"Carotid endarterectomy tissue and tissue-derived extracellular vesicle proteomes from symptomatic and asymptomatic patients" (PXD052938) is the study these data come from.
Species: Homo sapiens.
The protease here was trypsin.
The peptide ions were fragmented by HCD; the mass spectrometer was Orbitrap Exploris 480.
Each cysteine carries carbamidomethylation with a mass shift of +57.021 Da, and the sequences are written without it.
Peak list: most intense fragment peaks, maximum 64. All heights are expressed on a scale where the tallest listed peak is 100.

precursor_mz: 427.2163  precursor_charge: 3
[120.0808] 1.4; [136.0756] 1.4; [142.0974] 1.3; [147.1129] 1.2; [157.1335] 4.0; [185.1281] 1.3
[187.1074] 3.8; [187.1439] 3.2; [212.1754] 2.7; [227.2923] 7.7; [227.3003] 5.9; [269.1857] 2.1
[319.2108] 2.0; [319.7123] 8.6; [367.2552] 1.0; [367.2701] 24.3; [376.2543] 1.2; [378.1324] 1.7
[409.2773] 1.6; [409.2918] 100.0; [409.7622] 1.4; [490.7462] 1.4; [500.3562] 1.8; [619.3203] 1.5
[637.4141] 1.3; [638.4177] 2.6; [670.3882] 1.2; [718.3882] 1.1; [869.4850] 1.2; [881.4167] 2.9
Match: ALDVM(diox)VSTFHK
Confidence: tentative
Precursor neutral mass: 1278.627 Da
Annotation:
y1: 147.11
y5: 619.32
y6: 718.39
y7: 881.42
y8²⁺: 490.75
b2: 185.13
a2: 157.13
imm(F): 120.08